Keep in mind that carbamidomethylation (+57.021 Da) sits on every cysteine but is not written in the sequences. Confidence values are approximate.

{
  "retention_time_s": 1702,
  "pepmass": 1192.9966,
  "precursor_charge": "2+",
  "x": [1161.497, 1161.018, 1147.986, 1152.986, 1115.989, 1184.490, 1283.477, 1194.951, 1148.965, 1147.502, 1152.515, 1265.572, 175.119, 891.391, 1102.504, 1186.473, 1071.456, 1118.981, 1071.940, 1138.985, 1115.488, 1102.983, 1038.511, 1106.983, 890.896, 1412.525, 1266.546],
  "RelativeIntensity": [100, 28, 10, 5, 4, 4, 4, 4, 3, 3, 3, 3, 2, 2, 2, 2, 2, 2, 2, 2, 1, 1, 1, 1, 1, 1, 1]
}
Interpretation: M(ox)PCAELVREPGCGCCSVCAR (confidence 0.60)
Peak annotations: 175.12 (y1) | 890.90 (y15++) | 891.39 (y15++ 13C) | 1038.51 (b9-CH4SO) | 1102.50 (b9) | 1283.48 (y11) | 1412.53 (y12)

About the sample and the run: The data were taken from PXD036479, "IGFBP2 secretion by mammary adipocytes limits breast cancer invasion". Sampled organism(s): Homo sapiens. Proteins were cut into peptides with trypsin. Recorded with HCD fragmentation (instrument: Q Exactive HF).